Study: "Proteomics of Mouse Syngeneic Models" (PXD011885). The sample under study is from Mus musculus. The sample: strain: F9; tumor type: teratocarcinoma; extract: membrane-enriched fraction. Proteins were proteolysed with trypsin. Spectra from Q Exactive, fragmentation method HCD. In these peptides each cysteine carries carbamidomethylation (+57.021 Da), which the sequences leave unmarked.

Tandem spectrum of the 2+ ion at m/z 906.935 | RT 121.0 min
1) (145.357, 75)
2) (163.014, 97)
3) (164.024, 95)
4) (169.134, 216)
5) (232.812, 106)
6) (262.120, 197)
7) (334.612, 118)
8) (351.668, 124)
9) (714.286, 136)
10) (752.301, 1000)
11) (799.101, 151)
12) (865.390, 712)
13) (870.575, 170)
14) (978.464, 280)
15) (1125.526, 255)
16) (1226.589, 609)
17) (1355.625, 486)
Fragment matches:
| m/z | ion |
|---|---|
| 752.301 | y7 |
| 865.390 | y8 |
| 978.464 | y9 |
| 1125.526 | y10 |
| 1226.589 | y11 |
| 1355.625 | y12 |
| 262.120 | b2 |
Sequence: FNPVETFLLGSCASDR, probable
Molecular formula: C79H121N21O26S; Theoretical neutral mass: 1811.8512 Da; Intensity explained: 73%; Cleavages seen: 7 of 15; From protein: DDB1- and CUL4-associated factor 13 (Dcaf13, Q6PAC3); Stretches of unproven order: F1-N2, P3-V4, G10-R16